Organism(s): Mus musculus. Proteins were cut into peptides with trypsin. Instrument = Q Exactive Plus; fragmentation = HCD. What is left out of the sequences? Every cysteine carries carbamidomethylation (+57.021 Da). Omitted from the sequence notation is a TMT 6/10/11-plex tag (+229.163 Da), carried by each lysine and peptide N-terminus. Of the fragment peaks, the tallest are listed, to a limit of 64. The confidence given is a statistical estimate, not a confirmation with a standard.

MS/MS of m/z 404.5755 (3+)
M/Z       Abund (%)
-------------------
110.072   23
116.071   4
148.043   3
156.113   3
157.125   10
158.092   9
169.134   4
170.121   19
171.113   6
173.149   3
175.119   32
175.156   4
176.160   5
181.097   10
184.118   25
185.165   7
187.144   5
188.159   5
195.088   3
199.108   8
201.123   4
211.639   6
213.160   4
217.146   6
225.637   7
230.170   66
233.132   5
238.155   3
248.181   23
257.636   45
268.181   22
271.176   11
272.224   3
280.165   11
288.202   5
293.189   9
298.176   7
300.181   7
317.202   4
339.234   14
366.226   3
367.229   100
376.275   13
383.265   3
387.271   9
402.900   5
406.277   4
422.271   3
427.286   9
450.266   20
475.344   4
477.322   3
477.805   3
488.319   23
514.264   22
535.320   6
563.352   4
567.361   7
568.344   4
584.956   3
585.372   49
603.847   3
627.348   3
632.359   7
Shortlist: {"HM(+15.99)LPTVLR": 0.99}
Calculated mass: 1210.7059 Da
Precursor mass error: -1.0 ppm
Intensity explained: 71%
Bonds covered: 7 of 7
Organism: Mus musculus
Neutral mass: 1210.705 Da
Residues whose order the peaks leave open: none
Fragment ions:
- imm H, 110.072
- y1-NH3, 158.092
- int. PT-CO, 171.113
- y1, 175.119
- int. PT-H2O, 181.097
- b1²⁺, 184.118
- int. VL-CO, 185.165
- int. PT, 199.108
- int. TV, 201.123
- int. VL, 213.160
- tag ion, 230.170
- b2²⁺, 257.636
- y2-NH3, 271.176
- int. PTV-H2O, 280.165
- y2, 288.202
- y5²⁺, 293.189
- int. PTV, 298.176
- a1, 339.234
- b1, 367.229
- y3, 387.271
- b2-CH4SO, 450.266
- y4, 488.319
- b2, 514.264
- b3-CH4SO, 563.352
- y5-H2O, 567.361
- y5-NH3, 568.344
- y5, 585.372
- b3, 627.348